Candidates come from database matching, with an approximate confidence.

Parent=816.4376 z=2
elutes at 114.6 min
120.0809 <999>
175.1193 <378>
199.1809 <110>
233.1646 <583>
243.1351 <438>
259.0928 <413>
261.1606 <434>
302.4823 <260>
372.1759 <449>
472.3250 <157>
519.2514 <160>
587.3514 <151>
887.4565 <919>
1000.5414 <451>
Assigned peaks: imm. F (120.0809); y9 (887.4565); a2 (233.1646); y10 (1000.5414); int(LEE) (372.1759); int(LE) (243.1351); b2 (261.1606); int(EE) (259.0928); y1 (175.1193); b4 (519.2514); y4 (472.3250); y5 (587.3514)
Plausible peptides:
#1 FLEELIAGGDDLLAR (prob. 99%)
PTMs: none
Monoisotopic mass: 1630.8566 Da
Precursor error: +2.5 ppm
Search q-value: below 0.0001
Precursor neutral mass: 1630.861 Da
Residues whose order the peaks leave open: F1-L2, A7-D10, L12-A14

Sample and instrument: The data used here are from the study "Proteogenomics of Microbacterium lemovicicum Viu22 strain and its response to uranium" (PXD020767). Sample from Microbacterium sp. LEw-1055. The sample: strain: Viu22. Proteins were cut into peptides with trypsin. The data come from Q Exactive HF.